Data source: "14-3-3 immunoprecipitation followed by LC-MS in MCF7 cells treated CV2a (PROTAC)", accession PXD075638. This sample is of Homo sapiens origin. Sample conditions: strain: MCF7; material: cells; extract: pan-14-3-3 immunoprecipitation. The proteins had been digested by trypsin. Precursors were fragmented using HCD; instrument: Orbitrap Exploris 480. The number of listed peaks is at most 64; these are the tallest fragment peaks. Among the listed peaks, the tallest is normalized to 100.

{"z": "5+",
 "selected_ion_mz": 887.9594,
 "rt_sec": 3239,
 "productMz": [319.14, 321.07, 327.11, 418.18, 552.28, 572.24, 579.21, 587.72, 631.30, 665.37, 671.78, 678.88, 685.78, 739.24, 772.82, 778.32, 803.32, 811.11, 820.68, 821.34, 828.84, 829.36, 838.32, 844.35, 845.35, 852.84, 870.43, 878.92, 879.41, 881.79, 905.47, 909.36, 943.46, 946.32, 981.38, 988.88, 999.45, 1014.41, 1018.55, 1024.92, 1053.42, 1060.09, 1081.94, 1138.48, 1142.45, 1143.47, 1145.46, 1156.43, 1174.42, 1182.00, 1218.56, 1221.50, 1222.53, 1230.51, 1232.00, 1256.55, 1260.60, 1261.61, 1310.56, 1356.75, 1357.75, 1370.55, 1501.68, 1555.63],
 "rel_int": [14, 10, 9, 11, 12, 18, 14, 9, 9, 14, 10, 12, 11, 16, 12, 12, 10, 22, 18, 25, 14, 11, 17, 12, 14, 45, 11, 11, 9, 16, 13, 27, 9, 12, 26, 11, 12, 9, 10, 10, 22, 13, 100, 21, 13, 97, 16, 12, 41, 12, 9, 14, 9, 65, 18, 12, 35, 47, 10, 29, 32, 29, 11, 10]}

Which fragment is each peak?
m/z 579.21: y4
m/z 739.24: y5 +C[Carbamidomethyl]
m/z 838.32: y6 +V
m/z 909.36: y7 +A
m/z 1143.47: y9 +PH
m/z 572.24: y9^2+
m/z 1256.55: y10 +L
m/z 772.82: y12^2+ +C[Carbamidomethyl]Q
m/z 852.84: y13^2+ +C[Carbamidomethyl]
m/z 981.38: y15^2+ +WA
m/z 1024.92: y16^2+ +S
m/z 1053.42: y17^2+ +G
m/z 1081.94: y18^2+ +G
m/z 1138.48: y19^2+ +L
m/z 1182.00: y20^2+ +S
m/z 1230.51: y21^2+ +P
m/z 820.68: y21^3+
m/z 1310.56: y22^2+ +C[Carbamidomethyl]
m/z 1014.41: b9
m/z 1174.42: b10 +C[Carbamidomethyl]
m/z 587.72: b10^2+
m/z 1370.55: b12 +PV
m/z 685.78: b12^2+
m/z 1555.63: b14 +GQ
m/z 778.32: b14^2+
m/z 828.84: b15^2+ +T
m/z 988.88: b17^2+ +C[Carbamidomethyl]C[Carbamidomethyl]
m/z 1221.50: y21-H2O^2+
m/z 1156.43: b10-H2O
m/z 321.07: internal C[Carbamidomethyl]C[Carbamidomethyl]

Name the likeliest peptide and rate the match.
DIGC[Carbamidomethyl]DQHTSC[Carbamidomethyl]PVGQTC[Carbamidomethyl]C[Carbamidomethyl]PSLGGSWAC[Carbamidomethyl]C[Carbamidomethyl]QLPHAVC[Carbamidomethyl]C[Carbamidomethyl]EDR [99%]
Likely also present: ASMQPIQIAEGTGITTR, charge 2, m/z 887.46; its peaks: b4 418.18, y9 905.47, y10 1018.55, y13 1356.75